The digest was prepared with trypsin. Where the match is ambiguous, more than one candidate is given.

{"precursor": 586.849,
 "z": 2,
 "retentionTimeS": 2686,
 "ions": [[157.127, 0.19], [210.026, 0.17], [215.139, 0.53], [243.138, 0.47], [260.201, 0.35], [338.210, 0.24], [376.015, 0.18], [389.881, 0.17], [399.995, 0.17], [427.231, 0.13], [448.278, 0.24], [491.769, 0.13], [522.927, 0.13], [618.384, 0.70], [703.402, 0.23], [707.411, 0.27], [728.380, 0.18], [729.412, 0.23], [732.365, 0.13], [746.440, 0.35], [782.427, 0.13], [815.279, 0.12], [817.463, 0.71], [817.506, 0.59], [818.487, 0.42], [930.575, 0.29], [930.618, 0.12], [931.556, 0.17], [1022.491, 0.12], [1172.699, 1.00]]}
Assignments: y2 260.201, y4 448.278, y6 618.384, y7 746.440, y8 817.463, y9 930.575, b2 243.138, y7-NH3 729.412, b3-H2O 338.210, b7-H2O 707.411, a2 215.139, p 1172.699
Sequence: ELIAQGISTLK 0.99
Calculated monoisotopic mass: 1171.6812 Da; Matched intensity: 61%